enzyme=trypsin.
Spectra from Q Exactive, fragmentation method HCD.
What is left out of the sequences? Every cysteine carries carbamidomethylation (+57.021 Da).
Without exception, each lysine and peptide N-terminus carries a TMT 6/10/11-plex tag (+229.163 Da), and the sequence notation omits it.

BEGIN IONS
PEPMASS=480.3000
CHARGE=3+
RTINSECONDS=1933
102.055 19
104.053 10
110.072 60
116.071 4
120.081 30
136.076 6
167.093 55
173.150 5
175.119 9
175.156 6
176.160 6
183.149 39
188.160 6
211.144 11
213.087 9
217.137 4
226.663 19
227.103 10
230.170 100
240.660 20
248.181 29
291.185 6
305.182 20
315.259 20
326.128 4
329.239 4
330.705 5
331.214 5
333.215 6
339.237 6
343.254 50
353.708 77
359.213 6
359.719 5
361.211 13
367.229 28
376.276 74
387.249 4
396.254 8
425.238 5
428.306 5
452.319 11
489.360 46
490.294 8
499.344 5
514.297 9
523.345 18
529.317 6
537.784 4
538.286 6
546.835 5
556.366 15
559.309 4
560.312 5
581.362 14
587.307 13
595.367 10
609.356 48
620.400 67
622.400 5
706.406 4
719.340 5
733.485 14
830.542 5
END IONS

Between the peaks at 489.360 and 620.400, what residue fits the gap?
The step is 131.040; methionine (M) has residue mass 131.040 and matches it.

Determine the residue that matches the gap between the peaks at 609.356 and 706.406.
With a residue mass of 97.053, proline (P) matches the gap of 97.050.

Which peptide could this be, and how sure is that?
#1 IHEPIMLK (secure)

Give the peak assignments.
immonium E at 102.06, immonium M at 104.05, immonium H at 110.07, internal-PI-CO at 183.15, internal-PI at 211.14, internal-EP at 227.10, cleaved tag at 230.17, b2++ at 240.66, b3++ at 305.18, a1+ at 315.26, b1+ at 343.25, b4++ at 353.71, y1+ at 376.28, a2+ at 452.32, y2+ at 489.36, a3+ at 581.36, b3+ at 609.36, y3+ at 620.40, b4+ at 706.41, y4+ at 733.49, y5+ at 830.54

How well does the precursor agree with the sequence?
The calculated value is m/z 480.3001, and the resulting error is -0.1 ppm.

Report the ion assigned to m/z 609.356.
You are looking at b3+ at m/z 609.356, which corresponds to the first 3 residues (IHE), charge 1+.

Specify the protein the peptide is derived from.
Eukaryotic translation initiation factor 3 subunit A (EIF3A, Q14152), residues 46 to 53.

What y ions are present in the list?
y1, y2, y3, y4 and y5.